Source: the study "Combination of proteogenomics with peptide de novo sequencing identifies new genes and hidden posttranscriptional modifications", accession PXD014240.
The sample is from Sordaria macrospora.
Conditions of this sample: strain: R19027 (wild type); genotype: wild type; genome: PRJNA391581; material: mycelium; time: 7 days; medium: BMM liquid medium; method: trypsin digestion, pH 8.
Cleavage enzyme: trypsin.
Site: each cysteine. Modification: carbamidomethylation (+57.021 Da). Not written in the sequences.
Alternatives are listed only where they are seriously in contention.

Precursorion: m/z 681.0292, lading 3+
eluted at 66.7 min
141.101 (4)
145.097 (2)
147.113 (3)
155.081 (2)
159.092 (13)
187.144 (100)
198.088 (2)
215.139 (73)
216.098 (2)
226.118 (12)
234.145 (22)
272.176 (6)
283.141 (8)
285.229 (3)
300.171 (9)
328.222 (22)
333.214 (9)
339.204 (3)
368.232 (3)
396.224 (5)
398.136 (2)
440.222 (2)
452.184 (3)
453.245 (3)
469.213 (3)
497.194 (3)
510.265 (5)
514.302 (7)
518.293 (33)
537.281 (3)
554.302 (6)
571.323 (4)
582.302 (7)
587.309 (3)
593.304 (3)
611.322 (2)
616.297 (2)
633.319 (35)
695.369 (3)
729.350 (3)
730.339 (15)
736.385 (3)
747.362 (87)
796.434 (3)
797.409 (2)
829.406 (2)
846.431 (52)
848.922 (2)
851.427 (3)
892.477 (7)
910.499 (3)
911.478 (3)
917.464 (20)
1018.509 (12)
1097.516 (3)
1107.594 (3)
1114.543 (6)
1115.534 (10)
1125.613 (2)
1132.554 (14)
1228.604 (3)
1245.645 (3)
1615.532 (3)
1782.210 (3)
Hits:
#1 TILWGPQLNTAVNN(+0.98)GQVSK - 0.99
Mods: deamidation on N14 | Elemental formula: C90H145N25O29 | Calculated mass: 2040.0640 Da | Mass error: +0.9 ppm | Bond coverage: 15 of 18 | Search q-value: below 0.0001 | Protein: Beta-glucosidase cel3A (SMACR_05638, A0A8S8ZIP8) | Protein's organism: Sordaria macrospora | Precursor neutral mass: 2040.066 Da
Identified fragments: 147.113 y(1) | 155.081 internal GP | 159.092 imm W | 187.144 a(2) | 198.088 internal NT-H2O | 215.139 b(2) | 216.098 internal NT | 226.118 internal PQ | 234.145 y(2) | 272.176 internal LW-CO | 283.141 internal GPQ | 300.171 internal LW | 328.222 b(3) | 333.214 y(3) | 339.204 internal PQL | 396.224 internal GPQL | 453.245 internal PQLN | 514.302 b(4) | 518.293 y(5) | 571.323 b(5) | 616.297 y(6)-NH3 | 633.319 y(6) | 729.350 y(7)-H2O | 730.339 y(7)-NH3 | 747.362 y(7) | 796.434 b(7) | 829.406 y(8)-NH3 | 846.431 y(8) | 848.922 y(16)-NH3++ | 917.464 y(9) | 1018.509 y(10) | 1114.543 y(11)-H2O | 1115.534 y(11)-NH3 | 1132.554 y(11) | 1228.604 y(12)-NH3 | 1245.645 y(12)